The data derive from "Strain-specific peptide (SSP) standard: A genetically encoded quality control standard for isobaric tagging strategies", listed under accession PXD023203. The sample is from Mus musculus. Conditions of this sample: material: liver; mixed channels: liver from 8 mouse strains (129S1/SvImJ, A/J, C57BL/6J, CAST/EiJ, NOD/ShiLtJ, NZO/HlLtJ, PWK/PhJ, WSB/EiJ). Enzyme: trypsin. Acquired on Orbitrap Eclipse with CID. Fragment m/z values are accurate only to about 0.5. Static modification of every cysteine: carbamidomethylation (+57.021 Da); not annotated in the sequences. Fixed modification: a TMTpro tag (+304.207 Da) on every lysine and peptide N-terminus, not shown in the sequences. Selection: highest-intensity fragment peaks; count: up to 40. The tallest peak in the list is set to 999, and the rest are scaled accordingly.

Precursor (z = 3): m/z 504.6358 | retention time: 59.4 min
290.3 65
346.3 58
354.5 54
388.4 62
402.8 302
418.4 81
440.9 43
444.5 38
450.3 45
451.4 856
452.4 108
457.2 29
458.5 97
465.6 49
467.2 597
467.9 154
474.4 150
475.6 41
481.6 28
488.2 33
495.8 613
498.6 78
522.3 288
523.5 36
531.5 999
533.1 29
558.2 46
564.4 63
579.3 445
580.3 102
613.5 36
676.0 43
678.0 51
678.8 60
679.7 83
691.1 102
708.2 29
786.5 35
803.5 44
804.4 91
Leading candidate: LSEGLEGAK, 0.99
Modifications: only the fixed ones; Theoretical neutral mass: 1510.8852 Da; Explained intensity: 73%; Backbone bonds with an ion: 5 of 8; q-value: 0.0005; From protein: Nondiscriminating glutamyl-tRNA synthetase EARS2, mitochondrial (Ears2, Q9CXJ1); Residues: 472-480
Annotation:
402.8,b5^2
418.4,b1
451.4,y1
452.4,y1 isotope
467.2,b6^2
495.8,b7^2
522.3,y2
531.5,b8^2
579.3,y3
580.3,y3 isotope
804.4,b5